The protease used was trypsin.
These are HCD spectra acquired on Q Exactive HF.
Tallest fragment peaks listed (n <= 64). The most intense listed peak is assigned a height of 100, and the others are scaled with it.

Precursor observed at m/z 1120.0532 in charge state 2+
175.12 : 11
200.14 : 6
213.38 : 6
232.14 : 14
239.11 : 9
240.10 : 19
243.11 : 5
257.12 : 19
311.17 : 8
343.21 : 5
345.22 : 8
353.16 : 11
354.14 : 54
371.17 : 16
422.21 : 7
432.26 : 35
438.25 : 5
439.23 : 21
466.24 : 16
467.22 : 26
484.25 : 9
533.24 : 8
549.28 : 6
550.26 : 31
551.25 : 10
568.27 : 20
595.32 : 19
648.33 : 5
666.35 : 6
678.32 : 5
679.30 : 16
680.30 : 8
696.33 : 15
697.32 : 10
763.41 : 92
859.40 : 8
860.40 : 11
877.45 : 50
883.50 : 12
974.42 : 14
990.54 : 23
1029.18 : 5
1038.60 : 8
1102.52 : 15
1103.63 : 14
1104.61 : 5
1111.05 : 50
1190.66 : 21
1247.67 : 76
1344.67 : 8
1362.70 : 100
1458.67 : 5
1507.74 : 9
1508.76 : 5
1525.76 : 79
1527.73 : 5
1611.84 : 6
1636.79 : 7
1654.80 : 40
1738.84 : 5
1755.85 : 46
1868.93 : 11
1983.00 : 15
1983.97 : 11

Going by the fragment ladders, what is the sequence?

Given a precursor m/z of 1120.0532 and a charge of 2+, the neutral mass equals 2238.092 Da.

Stepping through the y ions from the C-terminus, beginning from water plus a proton (19.018):
y1 175.12: +156.10 = R
y2 232.14: +57.02 = G
y3 345.22: +113.08 = L/I
y4 432.26: +87.04 = S
y5 595.32: +163.06 = Y
y6 666.35: +71.03 = A
y7 763.41: +97.06 = P
y8 877.45: +114.04 = N
y9 990.54: +113.09 = L/I
y11 1190.66: +200.12 = a gap, perhaps L/I + S, or T + V
y12 1247.67: +57.01 = G
y13 1362.70: +115.03 = perhaps D
y14 1525.76: +163.06 = Y
y15 1654.80: +129.04 = E
y16 1755.85: +101.05 = T
y17 1868.93: +113.08 = L/I
What is left from the last y ion to MH+: 370.17 = a gap (residues unknown)

b ions read from the N-terminal end; the starting point is a proton (1.007):
b2 257.12: +256.11 = perhaps Q + Q
b3 371.17: +114.05 = N
b4 484.25: +113.08 = L/I

Putting the steps together: (256.11 Da)NLTEY(115.03 Da)G(200.12 Da)LNPAYSLGR. This is not a full sequence. Each L may be isoleucine.

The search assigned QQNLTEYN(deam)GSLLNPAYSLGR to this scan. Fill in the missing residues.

Gap 256.11 -> QQ (256.117)
Gap 115.03 -> N(deam) (115.027)
Gap 200.12 -> SL (200.116)
The whole peptide comes to 2238.092 Da, against 2238.092 measured.

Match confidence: very high, 99%
Labelled peaks: 175.12: y(1); 232.14: y(2); 345.22: y(3); 432.26: y(4); 595.32: y(5); 666.35: y(6); 763.41: y(7); 877.45: y(8); 990.54: y(9); 1190.66: y(11); 1247.67: y(12); 1362.70: y(13); 1525.76: y(14); 1654.80: y(15); 1755.85: y(16); 1868.93: y(17); 257.12: b(2); 371.17: b(3); 484.25: b(4); 1507.74: y(14)-H2O; 1636.79: y(15)-H2O; 1738.84: y(16)-NH3; 239.11: b(2)-H2O; 240.10: b(2)-NH3; 353.16: b(3)-H2O; 354.14: b(3)-NH3; 466.24: b(4)-H2O; 467.22: b(4)-NH3; 568.27: b(5)-NH3; 696.33: b(6)-H2O; 697.32: b(6)-NH3; 859.40: b(7)-H2O; 974.42: b(8)-H2O; 1111.05: precursor-H2O²⁺; 243.11: QN internal